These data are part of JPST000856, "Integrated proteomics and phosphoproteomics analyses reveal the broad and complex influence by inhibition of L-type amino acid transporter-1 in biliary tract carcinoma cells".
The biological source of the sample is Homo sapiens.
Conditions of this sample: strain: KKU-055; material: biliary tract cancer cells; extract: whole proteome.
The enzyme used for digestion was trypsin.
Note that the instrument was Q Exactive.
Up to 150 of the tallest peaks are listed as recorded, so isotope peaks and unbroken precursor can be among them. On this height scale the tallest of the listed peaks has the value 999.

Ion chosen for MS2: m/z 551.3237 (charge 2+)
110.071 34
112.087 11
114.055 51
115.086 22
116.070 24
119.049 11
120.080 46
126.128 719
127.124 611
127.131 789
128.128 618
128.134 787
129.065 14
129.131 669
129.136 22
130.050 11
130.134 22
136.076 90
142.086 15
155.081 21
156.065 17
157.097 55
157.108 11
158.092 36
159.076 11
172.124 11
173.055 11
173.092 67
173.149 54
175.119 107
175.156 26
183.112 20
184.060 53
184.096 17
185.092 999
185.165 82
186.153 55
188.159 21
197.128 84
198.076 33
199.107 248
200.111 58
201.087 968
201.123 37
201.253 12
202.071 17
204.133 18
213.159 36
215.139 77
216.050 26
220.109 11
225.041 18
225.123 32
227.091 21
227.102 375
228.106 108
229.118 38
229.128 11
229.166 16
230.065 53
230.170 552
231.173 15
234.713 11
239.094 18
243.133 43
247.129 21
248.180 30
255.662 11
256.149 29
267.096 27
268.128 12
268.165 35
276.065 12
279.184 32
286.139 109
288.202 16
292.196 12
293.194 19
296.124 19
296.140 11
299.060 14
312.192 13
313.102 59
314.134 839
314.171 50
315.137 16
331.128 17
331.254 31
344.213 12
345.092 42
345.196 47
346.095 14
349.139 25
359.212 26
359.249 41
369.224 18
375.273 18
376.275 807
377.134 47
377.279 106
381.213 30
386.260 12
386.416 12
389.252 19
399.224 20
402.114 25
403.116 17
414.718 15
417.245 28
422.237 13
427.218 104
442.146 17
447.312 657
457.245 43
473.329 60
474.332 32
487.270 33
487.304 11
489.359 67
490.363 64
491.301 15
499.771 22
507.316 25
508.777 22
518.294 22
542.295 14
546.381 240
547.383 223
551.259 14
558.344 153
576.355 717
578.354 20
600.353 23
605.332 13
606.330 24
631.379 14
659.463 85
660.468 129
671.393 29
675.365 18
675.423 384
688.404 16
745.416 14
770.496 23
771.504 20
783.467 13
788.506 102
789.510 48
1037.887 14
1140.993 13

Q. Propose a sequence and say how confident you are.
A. [Acetyl]-AAELVEAK[TMT6plex] (99%)

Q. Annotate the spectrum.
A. b1 (114.055) | reporter (126.128) | reporter (127.124) | reporter (127.131) | reporter (128.128) | reporter (128.134) | reporter (129.131) | reporter (129.136) | reporter (130.134) | a2 (157.097) | int. AE-CO (173.092) | b2 (185.092) | int. LV-CO (185.165) | int. AE (201.087) | int. VE-CO (201.123) | int. LV (213.159) | int. EL-CO (215.139) | int. EL-H2O (225.123) | int. VE (229.118) | intact tag (230.170) | intact tag isotope (231.173) | int. EL (243.133) | a3 (286.139) | b3-H2O (296.124) | b3 (314.134) | int. AEL (314.171) | b3 isotope (315.137) | y1-NH3 (359.249) | y1 (376.275) | y1 isotope (377.279) | a4 (399.224) | b4 (427.218) | y2 (447.312) | y3-H2O (558.344) | y3 (576.355) | y4 (675.423) | y5-H2O (770.496) | y5-H2O isotope (771.504) | y5 (788.506) | y5 isotope (789.510)

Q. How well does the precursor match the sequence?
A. By calculation the m/z is 551.3213, which means an error of +4.4 ppm.

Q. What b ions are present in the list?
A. b1, b2, b3 and b4.